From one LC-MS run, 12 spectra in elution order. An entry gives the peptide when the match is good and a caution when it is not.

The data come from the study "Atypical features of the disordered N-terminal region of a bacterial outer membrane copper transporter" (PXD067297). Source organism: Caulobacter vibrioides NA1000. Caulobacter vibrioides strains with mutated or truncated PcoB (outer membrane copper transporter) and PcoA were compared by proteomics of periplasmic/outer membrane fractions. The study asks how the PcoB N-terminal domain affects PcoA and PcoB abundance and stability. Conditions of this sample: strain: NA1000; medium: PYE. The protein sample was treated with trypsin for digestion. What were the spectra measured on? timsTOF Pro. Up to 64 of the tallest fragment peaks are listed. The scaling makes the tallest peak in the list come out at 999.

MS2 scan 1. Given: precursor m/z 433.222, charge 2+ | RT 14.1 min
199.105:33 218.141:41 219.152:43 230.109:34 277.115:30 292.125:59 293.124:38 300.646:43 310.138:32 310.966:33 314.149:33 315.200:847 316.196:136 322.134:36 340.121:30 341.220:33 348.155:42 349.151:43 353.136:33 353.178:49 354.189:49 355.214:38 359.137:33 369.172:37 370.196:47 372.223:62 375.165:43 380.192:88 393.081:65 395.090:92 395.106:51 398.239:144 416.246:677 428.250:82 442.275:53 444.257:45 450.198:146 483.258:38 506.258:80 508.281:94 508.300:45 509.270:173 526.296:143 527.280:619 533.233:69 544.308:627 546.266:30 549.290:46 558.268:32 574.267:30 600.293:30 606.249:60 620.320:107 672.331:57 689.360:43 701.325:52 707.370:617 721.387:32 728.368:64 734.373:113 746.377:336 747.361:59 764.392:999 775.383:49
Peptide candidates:
#1 TGYQTPAK (confidence 99%)
Molecular formula: C38H60N10O13
Share of listed intensity explained: 68%
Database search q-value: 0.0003
Observed mass: 864.429 Da
Order taken from the database: P6-K8
Interpreted peaks: y7 = 764.392, y3 = 315.200, y4 = 416.246, y5 = 544.308, y5-NH3 = 527.280, y6 = 707.370, y7-H2O = 746.377, b4 = 450.198, y4-H2O = 398.239, y5-H2O = 526.296, b5-H2O = 533.233, y7-NH3 = 747.361, b7-H2O = 701.325, y6++ = 354.189, y6-H2O = 689.360, internal GYQ = 349.151, internal TP = 199.105

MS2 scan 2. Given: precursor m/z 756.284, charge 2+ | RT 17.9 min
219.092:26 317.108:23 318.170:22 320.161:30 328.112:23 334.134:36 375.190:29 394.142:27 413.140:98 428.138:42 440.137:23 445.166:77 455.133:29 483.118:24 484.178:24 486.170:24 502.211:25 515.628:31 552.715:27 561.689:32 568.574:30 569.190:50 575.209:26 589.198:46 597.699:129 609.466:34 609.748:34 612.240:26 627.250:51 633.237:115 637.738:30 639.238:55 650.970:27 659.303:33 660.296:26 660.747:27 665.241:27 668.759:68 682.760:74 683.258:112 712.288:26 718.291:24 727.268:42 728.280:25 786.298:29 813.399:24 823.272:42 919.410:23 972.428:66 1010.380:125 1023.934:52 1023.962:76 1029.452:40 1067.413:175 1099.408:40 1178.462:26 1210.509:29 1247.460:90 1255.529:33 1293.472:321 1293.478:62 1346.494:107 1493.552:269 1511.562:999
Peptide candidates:
#1 SGDGQGPGEDAQGVAE with a potassium ion in place of a proton (+37.956 Da) (unlocalised) (confidence 40%)
Observed mass: 1510.553 Da
Interpreted peaks: p = 1511.562, y11 = 1067.413, y10 = 1010.380, y4 = 413.140, b5 = 445.166, b8-NH3 = 639.238, b5-NH3 = 428.138, y7 = 727.268, b12 = 1099.408, b14 = 1255.529, y6 = 612.240, b6-H2O = 484.178, b4 = 317.108

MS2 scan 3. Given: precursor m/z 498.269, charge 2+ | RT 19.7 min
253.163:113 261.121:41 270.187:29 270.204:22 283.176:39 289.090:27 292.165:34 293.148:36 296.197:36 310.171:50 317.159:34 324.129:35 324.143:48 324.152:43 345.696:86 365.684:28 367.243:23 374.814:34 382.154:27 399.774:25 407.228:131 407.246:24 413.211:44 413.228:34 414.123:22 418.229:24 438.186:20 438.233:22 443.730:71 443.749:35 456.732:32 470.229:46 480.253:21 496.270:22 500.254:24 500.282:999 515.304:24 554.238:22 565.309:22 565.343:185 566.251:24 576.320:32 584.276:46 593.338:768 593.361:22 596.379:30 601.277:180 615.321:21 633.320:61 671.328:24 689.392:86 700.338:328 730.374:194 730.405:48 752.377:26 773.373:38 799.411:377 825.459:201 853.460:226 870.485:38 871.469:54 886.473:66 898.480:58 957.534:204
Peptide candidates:
#1 PVVVMGHEK (confidence 99%)
Molecular formula: C44H74N12O12S
Share of listed intensity explained: 19%
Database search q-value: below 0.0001
Observed mass: 994.523 Da
Order taken from the database: H7-K9
Interpreted peaks: y7 = 799.411, y6 = 700.338, y5 = 601.277, y8 = 898.480, y4 = 470.229, y3 = 413.211, b3 = 296.197, b6-H2O = 565.309

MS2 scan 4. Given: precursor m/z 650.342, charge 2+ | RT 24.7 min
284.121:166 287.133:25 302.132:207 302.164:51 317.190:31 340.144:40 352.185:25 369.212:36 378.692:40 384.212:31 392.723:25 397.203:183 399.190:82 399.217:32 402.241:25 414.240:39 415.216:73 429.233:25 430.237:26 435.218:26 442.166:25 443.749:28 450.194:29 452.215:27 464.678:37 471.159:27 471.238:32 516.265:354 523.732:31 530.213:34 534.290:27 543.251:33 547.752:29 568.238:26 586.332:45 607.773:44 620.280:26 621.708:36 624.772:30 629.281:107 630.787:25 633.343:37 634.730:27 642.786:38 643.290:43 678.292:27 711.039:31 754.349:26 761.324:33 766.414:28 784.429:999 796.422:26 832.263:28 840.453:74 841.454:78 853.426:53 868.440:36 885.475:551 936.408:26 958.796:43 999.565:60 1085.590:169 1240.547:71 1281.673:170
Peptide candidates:
#1 DVSITPTTAPAAR (confidence 99%)
Molecular formula: C55H94N16O20
Share of listed intensity explained: 60%
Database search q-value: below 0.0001
Observed mass: 1298.669 Da
Order taken from the database: D1-V2, P6-T7, T8-A9, A11-R13
Interpreted peaks: y8 = 784.429, y9 = 885.475, b5 = 516.265, b3 = 302.132, b4-H2O = 397.203, y11 = 1085.590, b3-H2O = 284.121, b4 = 415.216, y6 = 586.332, y4 = 414.240, b9-H2O = 868.440, y8-NH3++ = 384.212, y3 = 317.190, y8-H2O = 766.414, y11-H2O++ = 534.290, y8++ = 392.723

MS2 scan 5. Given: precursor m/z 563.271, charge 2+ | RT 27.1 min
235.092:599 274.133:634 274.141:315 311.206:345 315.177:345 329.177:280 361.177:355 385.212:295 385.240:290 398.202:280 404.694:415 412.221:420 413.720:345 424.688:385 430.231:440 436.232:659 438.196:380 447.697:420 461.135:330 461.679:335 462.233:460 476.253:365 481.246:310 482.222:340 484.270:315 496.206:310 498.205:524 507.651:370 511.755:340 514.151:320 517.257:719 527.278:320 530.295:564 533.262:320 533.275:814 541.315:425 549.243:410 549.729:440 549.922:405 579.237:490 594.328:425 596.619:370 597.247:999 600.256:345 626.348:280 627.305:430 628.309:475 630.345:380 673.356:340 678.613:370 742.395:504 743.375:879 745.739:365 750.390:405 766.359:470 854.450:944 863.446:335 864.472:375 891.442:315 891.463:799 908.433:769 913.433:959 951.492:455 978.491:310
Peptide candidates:
#1 ITSGAVTGGFSE (confidence 70%)
Observed mass: 1124.527 Da
Interpreted peaks: y6 = 597.247, b10 = 891.463, y2 = 235.092, y6-H2O = 579.237, b5 = 430.231, b5-H2O = 412.221, b7 = 630.345, y5 = 496.206, b11 = 978.491

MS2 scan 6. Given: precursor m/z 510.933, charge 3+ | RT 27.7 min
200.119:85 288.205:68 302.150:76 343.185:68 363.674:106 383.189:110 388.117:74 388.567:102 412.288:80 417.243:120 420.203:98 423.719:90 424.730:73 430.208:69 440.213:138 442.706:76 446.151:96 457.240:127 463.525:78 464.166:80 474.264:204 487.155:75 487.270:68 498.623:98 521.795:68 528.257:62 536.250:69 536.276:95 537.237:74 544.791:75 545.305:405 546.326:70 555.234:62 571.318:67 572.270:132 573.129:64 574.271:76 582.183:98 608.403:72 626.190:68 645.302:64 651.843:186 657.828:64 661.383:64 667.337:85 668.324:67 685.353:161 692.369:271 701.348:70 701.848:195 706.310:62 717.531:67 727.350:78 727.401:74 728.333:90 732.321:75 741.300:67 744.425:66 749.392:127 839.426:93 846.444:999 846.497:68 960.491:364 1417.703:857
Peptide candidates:
#1 IDVDKNPGFAGQ(deam)LR (confidence 98%)
Molecular formula: C67H107N19O22
Share of listed intensity explained: 59%
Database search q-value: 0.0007
Observed mass: 1529.777 Da
Order taken from the database: V3-D4, L13-R14
Interpreted peaks: y8 = 846.444, y13 = 1417.703, y5 = 545.305, y9 = 960.491, y6 = 692.369, y4 = 474.264, y12++ = 651.843, b6 = 685.353, y4-NH3 = 457.240, y7 = 749.392, y3 = 417.243, b7-NH3++ = 383.189, y10-NH3++ = 536.276, b8 = 839.426, y8++ = 423.719, b6-H2O = 667.337, internal PGF = 302.150, y10++ = 544.791, internal PGFAG = 430.208, y2 = 288.205, b6++ = 343.185, b5 = 571.318, b6-NH3 = 668.324

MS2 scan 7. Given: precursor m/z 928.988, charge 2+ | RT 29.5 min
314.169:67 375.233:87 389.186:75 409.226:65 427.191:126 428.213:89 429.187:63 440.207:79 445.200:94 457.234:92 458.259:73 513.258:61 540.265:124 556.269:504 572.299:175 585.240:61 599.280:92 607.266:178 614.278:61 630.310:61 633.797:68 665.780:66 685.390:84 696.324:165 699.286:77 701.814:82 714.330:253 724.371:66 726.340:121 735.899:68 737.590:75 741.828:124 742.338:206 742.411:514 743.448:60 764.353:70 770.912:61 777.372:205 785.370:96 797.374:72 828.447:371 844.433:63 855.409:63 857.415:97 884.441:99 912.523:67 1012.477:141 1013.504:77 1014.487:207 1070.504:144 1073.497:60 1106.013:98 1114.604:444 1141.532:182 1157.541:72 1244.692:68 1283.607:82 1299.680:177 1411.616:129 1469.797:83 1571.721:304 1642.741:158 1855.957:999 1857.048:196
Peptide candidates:
#1 TTNAGLGQTTAVGIGGDPVK (confidence 99%)
Molecular formula: C78H133N23O29
Share of listed intensity explained: 22%
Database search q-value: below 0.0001
Observed mass: 1855.961 Da
Order taken from the database: T1-N3, G7-Q8, A11-V12, D17-K20
Interpreted peaks: y8 = 742.411, y12 = 1114.604, y14 = 1299.680, y6 = 572.299, b5-H2O = 427.191, b8-NH3 = 726.340, b5 = 445.200, y7 = 685.390, y16 = 1469.797, y4 = 458.259, y10 = 912.523, y17++ = 770.912

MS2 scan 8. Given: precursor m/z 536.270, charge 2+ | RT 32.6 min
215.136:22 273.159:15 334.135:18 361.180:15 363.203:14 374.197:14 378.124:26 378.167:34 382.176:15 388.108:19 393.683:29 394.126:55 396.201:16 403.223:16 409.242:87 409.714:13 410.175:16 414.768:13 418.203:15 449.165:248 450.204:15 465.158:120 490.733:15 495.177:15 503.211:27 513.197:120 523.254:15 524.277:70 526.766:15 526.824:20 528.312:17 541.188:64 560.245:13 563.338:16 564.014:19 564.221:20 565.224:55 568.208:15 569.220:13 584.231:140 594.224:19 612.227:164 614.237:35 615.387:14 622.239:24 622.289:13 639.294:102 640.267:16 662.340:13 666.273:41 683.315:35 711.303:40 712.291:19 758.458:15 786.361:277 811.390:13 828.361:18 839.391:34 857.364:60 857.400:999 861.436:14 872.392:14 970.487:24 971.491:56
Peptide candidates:
#1 TIAFDDYVK (confidence 99%)
Molecular formula: C50H74N10O16
Share of listed intensity explained: 56%
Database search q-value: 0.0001
Observed mass: 1070.525 Da
Order taken from the database: Y7-K9
Interpreted peaks: y7 = 857.400, y6 = 786.361, internal AFDD = 449.165, y5 = 639.294, y3 = 409.242, y4 = 524.277, internal FDDY = 541.188, y7-H2O = 839.391, y6++ = 393.683, internal FDD = 378.124, y8 = 970.487, b2 = 215.136

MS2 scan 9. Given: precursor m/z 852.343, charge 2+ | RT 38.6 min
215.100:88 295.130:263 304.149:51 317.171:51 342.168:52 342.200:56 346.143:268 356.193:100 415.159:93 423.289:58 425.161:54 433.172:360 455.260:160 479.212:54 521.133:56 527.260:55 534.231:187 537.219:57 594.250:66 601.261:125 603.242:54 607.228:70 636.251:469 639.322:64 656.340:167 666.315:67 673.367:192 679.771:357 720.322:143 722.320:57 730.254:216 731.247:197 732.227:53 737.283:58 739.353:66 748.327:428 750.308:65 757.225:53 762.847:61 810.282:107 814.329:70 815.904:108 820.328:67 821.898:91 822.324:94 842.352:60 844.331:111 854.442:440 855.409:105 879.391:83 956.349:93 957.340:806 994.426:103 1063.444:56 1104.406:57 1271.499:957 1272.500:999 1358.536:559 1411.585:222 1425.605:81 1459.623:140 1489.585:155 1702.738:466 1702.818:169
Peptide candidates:
#1 DVMSPAFPEGPC(cam)MHE (confidence 80%)
Observed mass: 1702.671 Da
Interpreted peaks: y11 13C = 1272.500, y11 = 1271.499, y12 = 1358.536, y11++ = 636.251, b7 = 748.327, b4 = 433.172, y12++ = 679.771, b3 = 346.143, y6 = 730.254, y13 = 1489.585, b6 = 601.261, b4-H2O = 415.159, y8 = 956.349, b2 = 215.100

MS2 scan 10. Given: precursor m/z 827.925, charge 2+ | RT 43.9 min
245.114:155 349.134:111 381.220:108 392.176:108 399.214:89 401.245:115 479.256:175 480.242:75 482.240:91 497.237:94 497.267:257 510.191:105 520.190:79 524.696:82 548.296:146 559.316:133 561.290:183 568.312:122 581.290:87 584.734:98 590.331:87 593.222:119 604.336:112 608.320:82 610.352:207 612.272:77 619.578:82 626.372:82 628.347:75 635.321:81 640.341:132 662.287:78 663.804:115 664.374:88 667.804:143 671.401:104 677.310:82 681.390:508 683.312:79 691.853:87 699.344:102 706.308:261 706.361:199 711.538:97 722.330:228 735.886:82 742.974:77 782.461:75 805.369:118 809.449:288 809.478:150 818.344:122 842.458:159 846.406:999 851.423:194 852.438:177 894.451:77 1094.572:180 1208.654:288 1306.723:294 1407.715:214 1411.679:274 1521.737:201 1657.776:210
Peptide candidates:
#1 APNTIALQPGMIVSNE (confidence 90%)
Molecular formula: C71H119N19O24S
Share of listed intensity explained: 33%
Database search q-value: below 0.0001
Observed mass: 1653.835 Da
Order taken from the database: A1-I5, P9-M11, I12-V13, S14-E16
Interpreted peaks: y8 = 846.406, b7 = 681.390, b13 = 1306.723, b8 = 809.449, b5 = 497.267, y5 = 561.290, b11 = 1094.572, b5-H2O = 479.256, b6 = 568.312, y3 = 349.134, b7-NH3 = 664.374, b5-NH3 = 480.242

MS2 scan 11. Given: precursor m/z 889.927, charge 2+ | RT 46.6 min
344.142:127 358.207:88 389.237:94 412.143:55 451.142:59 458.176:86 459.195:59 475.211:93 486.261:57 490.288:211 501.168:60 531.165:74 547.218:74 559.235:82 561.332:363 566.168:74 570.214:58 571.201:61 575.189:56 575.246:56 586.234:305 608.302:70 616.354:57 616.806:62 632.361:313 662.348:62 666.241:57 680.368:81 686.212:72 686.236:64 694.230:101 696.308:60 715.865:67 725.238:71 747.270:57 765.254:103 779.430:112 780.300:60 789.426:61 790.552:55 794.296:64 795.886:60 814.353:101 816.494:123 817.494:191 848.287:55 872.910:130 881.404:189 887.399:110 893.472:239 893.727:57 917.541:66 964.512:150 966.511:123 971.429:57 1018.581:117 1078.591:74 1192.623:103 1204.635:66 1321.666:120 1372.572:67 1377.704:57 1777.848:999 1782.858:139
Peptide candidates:
#1 LDDNQ(deam)DLANFAATLEK (confidence 70%)
#2 LDDNQDLANFAATLEK via the M+1 peak (confidence 25%)
Observed mass: 1777.839 Da
Interpreted peaks under the best match: y6 = 632.361, y8 = 893.472, y4 = 490.288, y9 = 964.512, b3 = 344.142, y12 = 1321.666, y7 = 779.430, y11 = 1192.623, y3 = 389.237

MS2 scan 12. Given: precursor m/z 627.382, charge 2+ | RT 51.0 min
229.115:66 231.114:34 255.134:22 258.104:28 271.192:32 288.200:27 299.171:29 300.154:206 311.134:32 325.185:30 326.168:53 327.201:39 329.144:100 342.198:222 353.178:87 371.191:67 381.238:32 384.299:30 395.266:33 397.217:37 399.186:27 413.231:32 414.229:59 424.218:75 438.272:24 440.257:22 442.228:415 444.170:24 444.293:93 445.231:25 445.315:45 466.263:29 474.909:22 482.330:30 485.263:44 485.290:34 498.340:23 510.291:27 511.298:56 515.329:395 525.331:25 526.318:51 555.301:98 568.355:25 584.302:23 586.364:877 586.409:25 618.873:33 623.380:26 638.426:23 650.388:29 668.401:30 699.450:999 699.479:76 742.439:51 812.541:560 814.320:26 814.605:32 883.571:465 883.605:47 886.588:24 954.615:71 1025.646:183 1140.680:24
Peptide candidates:
#1 LDAAALIAAGVIR (confidence 99%)
Molecular formula: C56H100N16O16
Share of listed intensity explained: 75%
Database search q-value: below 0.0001
Observed mass: 1252.749 Da
Order taken from the database: G10-V11, I12-R13
Interpreted peaks: y7 = 699.450, y6 = 586.364, y8 = 812.541, y9 = 883.571, b5 = 442.228, y5 = 515.329, b3 = 300.154, y11 = 1025.646, internal DAAA = 329.144, y4 = 444.293, b4-H2O = 353.178, b5-H2O = 424.218, y10 = 954.615, b4 = 371.191, b2 = 229.115, internal AAAL = 327.201, p-NH3++ = 618.873, b7 = 668.401, internal AAGV = 299.171, b7-H2O = 650.388, y2 = 288.200, y12 = 1140.680